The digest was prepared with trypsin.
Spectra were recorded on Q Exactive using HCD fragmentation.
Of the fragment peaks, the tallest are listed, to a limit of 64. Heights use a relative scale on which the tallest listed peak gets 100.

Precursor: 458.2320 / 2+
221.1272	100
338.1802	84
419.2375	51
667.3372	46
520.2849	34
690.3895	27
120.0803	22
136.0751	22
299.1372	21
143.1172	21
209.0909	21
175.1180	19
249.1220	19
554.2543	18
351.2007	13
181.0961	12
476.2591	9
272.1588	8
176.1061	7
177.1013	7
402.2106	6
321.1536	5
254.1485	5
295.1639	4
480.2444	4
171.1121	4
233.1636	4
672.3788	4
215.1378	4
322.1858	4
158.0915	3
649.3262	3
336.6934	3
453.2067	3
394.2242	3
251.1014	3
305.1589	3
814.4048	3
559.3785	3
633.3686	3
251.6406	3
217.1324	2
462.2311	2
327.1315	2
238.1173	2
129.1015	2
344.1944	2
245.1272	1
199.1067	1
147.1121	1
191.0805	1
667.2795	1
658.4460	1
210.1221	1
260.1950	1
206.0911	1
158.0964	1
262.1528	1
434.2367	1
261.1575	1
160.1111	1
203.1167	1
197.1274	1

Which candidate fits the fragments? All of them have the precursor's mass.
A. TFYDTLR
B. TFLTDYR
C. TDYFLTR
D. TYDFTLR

It is B, TFLTDYR. The number of matched b and y ions is 4 for A, 7 for B, 2 for C and 2 for D.

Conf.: confident
Interpreted peaks: 120.0803 is immonium F; 136.0751 is immonium Y; 158.0915 is y1-NH3; 175.1180 is y1; 197.1274 is int. LT-H2O; 215.1378 is int. LT; 221.1272 is a2; 233.1636 is int. FL-CO; 249.1220 is b2; 261.1575 is int. FL; 321.1536 is y2-NH3; 338.1802 is y2; 344.1944 is b3-H2O; 453.2067 is y3; 554.2543 is y4; 649.3262 is y5-H2O; 667.3372 is y5; 814.4048 is y6